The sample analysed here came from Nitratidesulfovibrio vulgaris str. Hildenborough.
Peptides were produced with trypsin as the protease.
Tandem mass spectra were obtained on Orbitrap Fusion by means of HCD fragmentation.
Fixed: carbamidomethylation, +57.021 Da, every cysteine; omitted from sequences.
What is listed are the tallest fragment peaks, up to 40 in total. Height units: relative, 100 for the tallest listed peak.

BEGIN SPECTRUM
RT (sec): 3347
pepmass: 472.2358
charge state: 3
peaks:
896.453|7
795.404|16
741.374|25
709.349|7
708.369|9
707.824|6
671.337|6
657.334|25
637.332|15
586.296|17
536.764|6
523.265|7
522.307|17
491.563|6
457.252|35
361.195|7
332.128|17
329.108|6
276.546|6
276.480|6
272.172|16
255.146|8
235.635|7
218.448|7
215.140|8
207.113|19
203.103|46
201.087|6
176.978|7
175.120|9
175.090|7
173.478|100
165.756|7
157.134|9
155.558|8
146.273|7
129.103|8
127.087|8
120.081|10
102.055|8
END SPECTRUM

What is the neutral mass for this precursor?
First m/z − 1.00728, then × 3: 1413.686 Da.

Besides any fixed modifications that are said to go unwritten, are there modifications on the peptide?
No modifications to list.

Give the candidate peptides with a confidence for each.
AMEIIAEAEGQPR, 0.90

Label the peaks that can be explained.
175.120 (y1), 272.172 (y2), 457.252 (y4), 586.296 (y5), 657.334 (y6), 332.128 (b3), 255.146 (y2-NH3), 175.090 (a2), 102.055 (immonium E)
Likely also present: VPQGHTSADFVTR/3 at m/z 472.24, with 522.307 (y4), 637.332 (y5), 708.369 (y6), 795.404 (y7), 896.453 (y8)